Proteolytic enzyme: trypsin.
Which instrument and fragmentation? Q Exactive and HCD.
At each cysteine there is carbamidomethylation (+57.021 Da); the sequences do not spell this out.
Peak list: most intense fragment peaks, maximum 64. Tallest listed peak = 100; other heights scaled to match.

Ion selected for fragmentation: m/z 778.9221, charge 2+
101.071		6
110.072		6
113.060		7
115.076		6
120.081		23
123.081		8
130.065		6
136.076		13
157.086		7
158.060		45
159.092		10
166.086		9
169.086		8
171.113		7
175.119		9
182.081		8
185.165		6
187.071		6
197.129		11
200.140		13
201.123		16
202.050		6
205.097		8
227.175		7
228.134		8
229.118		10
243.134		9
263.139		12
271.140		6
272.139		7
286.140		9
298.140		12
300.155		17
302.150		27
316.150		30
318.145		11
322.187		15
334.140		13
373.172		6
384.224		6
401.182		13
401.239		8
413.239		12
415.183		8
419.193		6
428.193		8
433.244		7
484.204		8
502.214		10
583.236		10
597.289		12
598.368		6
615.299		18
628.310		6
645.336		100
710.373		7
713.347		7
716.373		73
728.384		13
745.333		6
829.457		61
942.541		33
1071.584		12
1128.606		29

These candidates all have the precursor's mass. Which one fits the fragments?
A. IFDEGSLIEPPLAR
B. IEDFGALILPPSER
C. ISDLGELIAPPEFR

Choice C, ISDLGELIAPPEFR. The number of matched b and y ions is 1 for A, 2 for B and 12 for C.

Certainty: secure, 99%
Annotation: 120.081 (immonium F) | 171.113 (int(LG)) | 175.119 (y1) | 187.071 (int(GE)) | 201.123 (b2) | 227.175 (int(LI)) | 229.118 (int(DL)) | 243.134 (int(EL)) | 286.140 (int(DLG)) | 298.140 (b3-H2O) | 300.155 (int(LGE)) | 316.150 (b3) | 322.187 (y2) | 373.172 (int(SDLG)) | 413.239 (int(LGEL)) | 415.183 (int(DLGE)) | 597.289 (b6-H2O) | 615.299 (b6) | 628.310 (y5-NH3) | 645.336 (y5) | 710.373 (b7-H2O) | 716.373 (y6) | 728.384 (b7) | 829.457 (y7) | 942.541 (y8) | 1071.584 (y9) | 1128.606 (y10)